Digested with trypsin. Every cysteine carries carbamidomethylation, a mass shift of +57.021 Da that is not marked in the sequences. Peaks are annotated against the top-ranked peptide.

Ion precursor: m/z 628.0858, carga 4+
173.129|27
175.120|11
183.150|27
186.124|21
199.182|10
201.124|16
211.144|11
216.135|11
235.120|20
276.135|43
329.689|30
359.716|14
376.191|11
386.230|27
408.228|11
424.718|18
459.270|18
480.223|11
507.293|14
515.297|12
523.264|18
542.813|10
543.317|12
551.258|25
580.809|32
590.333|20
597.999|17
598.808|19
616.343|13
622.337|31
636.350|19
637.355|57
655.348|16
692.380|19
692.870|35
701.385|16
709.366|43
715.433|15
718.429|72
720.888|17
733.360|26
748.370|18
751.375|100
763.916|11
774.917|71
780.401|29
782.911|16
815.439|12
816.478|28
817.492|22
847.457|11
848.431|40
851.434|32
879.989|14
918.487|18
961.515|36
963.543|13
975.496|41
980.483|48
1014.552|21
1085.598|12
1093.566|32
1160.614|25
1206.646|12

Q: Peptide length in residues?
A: 23 residues.

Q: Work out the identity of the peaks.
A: 748.370 (y6); 975.496 (y9); 1160.614 (y11); 580.809 (y11(2+)); 637.355 (y12(2+)); 701.385 (y13(2+)); 774.917 (y14(2+)); 879.989 (y16(2+)); 201.124 (b2); 523.264 (b5); 636.350 (b6); 751.375 (b7); 376.191 (b7(2+)); 848.431 (b8); 424.718 (b8(2+)); 961.515 (b9); 692.380 (y13-H2O(2+)); 692.870 (y13-NH3(2+)); 733.360 (b7-H2O); 173.129 (a2); 183.150 (PI-CO internal); 186.124 (GK internal); 211.144 (PI internal); 276.135 (FQ internal); 480.223 (HNID internal)

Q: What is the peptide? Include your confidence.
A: SLAHNIDPIFQIGKGGINENMIK
Reliability: 99%

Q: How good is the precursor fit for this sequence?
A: The calculated value is m/z 628.0862, and the resulting error is -0.7 ppm.